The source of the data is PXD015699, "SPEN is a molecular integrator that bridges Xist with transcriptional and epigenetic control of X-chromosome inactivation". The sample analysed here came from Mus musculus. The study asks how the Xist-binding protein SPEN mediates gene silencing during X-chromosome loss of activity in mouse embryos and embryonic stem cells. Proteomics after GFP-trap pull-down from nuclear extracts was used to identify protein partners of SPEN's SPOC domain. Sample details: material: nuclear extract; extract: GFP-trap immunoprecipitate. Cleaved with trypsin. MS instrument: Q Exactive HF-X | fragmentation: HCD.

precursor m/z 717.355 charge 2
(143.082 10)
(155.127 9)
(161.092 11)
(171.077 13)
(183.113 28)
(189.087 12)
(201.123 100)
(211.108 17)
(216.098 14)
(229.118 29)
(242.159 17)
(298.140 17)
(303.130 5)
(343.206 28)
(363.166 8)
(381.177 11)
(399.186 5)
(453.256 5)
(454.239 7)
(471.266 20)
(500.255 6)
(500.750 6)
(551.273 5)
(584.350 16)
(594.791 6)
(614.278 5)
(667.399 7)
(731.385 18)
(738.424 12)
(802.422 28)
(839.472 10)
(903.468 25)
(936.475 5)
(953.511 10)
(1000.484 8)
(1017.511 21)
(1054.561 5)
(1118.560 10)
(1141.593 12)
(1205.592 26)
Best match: EVSTNTAM[+15.9949]IQTSK[+8.0142] (almost certain, 99%)
Mods: oxidation on M8 and a heavy SILAC label on K13; Bond coverage: 11 of 12; Order not shown by the fragments: E1-V2
Annotation:
(143.082 10) unknown
(155.127 9) y1
(161.092 11) int. ST-CO
(171.077 13) int. ST-H2O
(183.113 28) unknown
(189.087 12) int. ST
(201.123 100) a2
(211.108 17) b2-H2O
(216.098 14) int. TN
(229.118 29) b2
(242.159 17) y2
(298.140 17) b3-H2O
(303.130 5) int. STN
(343.206 28) y3
(363.166 8) unknown
(381.177 11) unknown
(399.186 5) b4-H2O
(453.256 5) y4-H2O
(454.239 7) y4-NH3
(471.266 20) y4
(500.255 6) y9-H2O++
(500.750 6) y9-NH3++
(551.273 5) y10-NH3++
(584.350 16) y5
(594.791 6) y11-NH3++
(614.278 5) b6-H2O
(667.399 7) unknown
(731.385 18) y6
(738.424 12) y7-CH4SO
(802.422 28) y7
(839.472 10) y8-CH4SO
(903.468 25) y8
(936.475 5) unknown
(953.511 10) y9-CH4SO
(1000.484 8) y9-NH3
(1017.511 21) y9
(1054.561 5) y10-CH4SO
(1118.560 10) y10
(1141.593 12) y11-CH4SO
(1205.592 26) y11